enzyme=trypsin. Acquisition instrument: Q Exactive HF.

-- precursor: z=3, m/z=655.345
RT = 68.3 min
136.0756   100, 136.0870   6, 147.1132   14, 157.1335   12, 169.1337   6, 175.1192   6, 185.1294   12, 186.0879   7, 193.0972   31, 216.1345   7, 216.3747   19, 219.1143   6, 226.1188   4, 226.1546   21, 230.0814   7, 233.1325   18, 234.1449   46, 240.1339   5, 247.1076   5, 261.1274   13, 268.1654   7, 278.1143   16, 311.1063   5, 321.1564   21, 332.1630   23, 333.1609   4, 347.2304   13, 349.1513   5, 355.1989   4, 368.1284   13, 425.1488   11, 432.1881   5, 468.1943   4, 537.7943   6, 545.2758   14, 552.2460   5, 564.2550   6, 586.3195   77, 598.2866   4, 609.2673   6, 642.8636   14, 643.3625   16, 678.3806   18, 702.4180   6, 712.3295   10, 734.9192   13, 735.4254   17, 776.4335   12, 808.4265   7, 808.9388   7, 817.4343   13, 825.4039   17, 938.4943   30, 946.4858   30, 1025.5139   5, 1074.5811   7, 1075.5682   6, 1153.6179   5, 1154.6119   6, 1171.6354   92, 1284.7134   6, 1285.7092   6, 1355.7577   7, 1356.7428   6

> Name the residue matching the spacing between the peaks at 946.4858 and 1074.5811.
With a residue mass of 128.0950, lysine (K) matches the gap of 128.0953.

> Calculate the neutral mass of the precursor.
1963.013 Da, found by subtracting 1.00728 from the m/z and multiplying the difference by 3.

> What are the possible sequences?
AGGYM[Oxidation]IALPKEDQNLLSK
Probability: 0.99

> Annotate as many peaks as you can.
147.1132 (y1); 234.1449 (y2); 347.2304 (y3); 702.4180 (y6); 817.4343 (y7); 946.4858 (y8); 1074.5811 (y9); 537.7943 (y9(2+)); 1171.6354 (y10); 586.3195 (y10(2+)); 1284.7134 (y11); 642.8636 (y11(2+)); 1355.7577 (y12); 678.3806 (y12(2+)); 734.9192 (y13(2+)); 186.0879 (b3); 349.1513 (b4); 609.2673 (b6); 216.1345 (y2-H2O); 1153.6179 (y10-H2O); 1154.6119 (y10-NH3); 432.1881 (b5-CH4SO); 545.2758 (b6-CH4SO); 321.1564 (a4); 157.1335 (int IA-CO); 185.1294 (int IA); 226.1546 (int PK); 233.1325 (int M[Oxidation]I-CO); 261.1274 (int M[Oxidation]I); 278.1143 (int GGY); 311.1063 (int YM[Oxidation]); 332.1630 (int M[Oxidation]IA); 355.1989 (int PKE); 368.1284 (int GYM[Oxidation]); 425.1488 (int GGYM[Oxidation]); 598.2866 (int PKEDQ); 712.3295 (int PKEDQN); 136.0756 (imm Y); 643.3625 (y11(2+) 13C); 735.4254 (y13(2+) 13C); 1285.7092 (y11 13C)